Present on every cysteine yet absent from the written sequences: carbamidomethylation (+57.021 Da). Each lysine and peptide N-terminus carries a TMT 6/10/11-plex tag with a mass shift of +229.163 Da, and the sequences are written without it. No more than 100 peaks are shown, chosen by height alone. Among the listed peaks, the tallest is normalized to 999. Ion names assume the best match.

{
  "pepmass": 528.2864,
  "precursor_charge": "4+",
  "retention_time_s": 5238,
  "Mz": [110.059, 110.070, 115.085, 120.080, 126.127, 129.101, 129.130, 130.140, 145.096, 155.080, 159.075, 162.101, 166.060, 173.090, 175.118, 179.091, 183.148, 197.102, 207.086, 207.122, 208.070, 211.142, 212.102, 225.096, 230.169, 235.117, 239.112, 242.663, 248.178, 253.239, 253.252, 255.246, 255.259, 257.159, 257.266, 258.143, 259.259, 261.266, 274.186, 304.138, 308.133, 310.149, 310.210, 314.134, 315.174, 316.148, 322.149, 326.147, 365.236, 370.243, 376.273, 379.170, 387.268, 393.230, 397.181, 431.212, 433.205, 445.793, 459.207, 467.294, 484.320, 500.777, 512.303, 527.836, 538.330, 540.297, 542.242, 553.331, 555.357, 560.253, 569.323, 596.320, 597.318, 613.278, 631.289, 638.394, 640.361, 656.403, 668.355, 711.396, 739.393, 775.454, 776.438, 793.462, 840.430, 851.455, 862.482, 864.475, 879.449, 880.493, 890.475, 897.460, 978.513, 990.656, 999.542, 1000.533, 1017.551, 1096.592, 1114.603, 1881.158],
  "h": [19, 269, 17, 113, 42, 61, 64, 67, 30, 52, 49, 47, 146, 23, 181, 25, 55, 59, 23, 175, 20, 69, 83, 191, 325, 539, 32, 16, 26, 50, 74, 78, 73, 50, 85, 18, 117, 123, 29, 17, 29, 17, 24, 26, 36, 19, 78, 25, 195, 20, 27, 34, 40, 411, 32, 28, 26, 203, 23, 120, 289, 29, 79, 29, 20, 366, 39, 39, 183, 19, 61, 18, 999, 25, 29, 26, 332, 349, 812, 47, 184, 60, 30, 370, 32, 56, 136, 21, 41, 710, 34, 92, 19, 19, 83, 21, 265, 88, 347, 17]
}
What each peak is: 110.070 [imm. H], 120.080 [imm. F], 126.127 [reporter], 129.130 [reporter], 130.140 [reporter], 145.096 [AT-28 internal], 155.080 [AT-18 internal], 159.075 [TG internal], 173.090 [AT internal], 175.118 [y1], 183.148 [PL-28 internal], 197.102 [HS-28 internal], 207.086 [HS-18 internal], 207.122 [PH-28 internal], 211.142 [PL internal], 225.096 [HS internal], 230.169 [intact tag], 235.117 [PH internal], 239.112 [HT internal], 242.663 [y4(2+)], 257.159 [y2-17], 258.143 [TGV internal], 274.186 [y2], 304.138 [PHS-18 internal], 310.149 [HTA internal], 310.210 [PLV internal], 322.149 [PHS internal], 365.236 [a1], 370.243 [y3-17], 387.268 [y3], 393.230 [b1], 397.181 [SHTA internal], 459.207 [PHSH internal], 467.294 [y4-17], 484.320 [y4], 512.303 [a2], 538.330 [y5-17], 540.297 [b2], 555.357 [y5], 560.253 [PHSHT internal], 569.323 [a3], 597.318 [b3], 631.289 [PHSHTA internal], 638.394 [y6-18], 640.361 [a4], 656.403 [y6], 668.355 [b4], 711.396 [a5], 739.393 [b5], 775.454 [y7-18], 776.438 [y7-17], 793.462 [y7], 840.430 [b6], 862.482 [y8-18], 879.449 [b7-18], 880.493 [y8], 897.460 [b7], 978.513 [b8-18], 999.542 [y9-18], 1000.533 [y9-17], 1017.551 [y9], 1096.592 [y10-18], 1114.603 [y10]
Call: YFGAATGVPHSHTAPLVR - 0.99
Mass error: -7.5 ppm; Explained intensity: 84%; Bonds covered: 17 of 17; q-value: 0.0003; Protein match: Large subunit ribosomal protein L18e (MGAL_10B006662, A0A8B6FZD9); Location: 151-168; Protein's organism: Mytilus galloprovincialis; Order not fixed by the main ion series: none

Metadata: Sampled organism(s): Mytilus galloprovincialis. Experimental condition: material: oocytes; multiplexed conditions: seawater control, DMSO 1.5 M, ethylene glycol 1.5 M, each cryoprotectant with flash freezing or monitored slow freezing; fraction: 7. The enzyme used for digestion was trypsin. The mass spectrometer used for acquisition was LTQ Orbitrap Elite.